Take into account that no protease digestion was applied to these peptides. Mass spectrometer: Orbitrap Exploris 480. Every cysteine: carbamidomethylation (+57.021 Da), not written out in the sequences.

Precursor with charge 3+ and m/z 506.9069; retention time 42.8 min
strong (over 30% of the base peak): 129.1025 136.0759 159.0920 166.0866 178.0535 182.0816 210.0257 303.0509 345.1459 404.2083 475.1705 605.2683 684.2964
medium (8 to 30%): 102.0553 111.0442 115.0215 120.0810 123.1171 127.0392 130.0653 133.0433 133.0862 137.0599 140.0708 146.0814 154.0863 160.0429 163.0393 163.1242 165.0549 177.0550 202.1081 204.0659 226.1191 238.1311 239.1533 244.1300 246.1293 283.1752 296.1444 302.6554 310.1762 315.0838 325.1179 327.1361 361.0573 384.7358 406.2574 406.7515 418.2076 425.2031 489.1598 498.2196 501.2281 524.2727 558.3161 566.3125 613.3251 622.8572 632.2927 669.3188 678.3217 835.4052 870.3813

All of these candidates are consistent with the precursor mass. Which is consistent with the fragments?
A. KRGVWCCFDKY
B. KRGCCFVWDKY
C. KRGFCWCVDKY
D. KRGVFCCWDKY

Select C (KRGFCWCVDKY). Matches among the b and y ions: 5 for A, 5 for B, 11 for C and 5 for D.

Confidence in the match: 99%
Peak annotations: imm. F (120.0810); imm. C(cam) (133.0433); imm. Y (136.0759); imm. W (159.0920); y1 (182.0816); y2 (310.1762); b6++ (418.2076); y3 (425.2031); b7++ (498.2196); precursor-NH3+++ (501.2281); y4 (524.2727); b9++ (605.2683); b5-NH3 (632.2927); b10++ (669.3188); y5 (684.2964); b6 (835.4052); y6 (870.3813)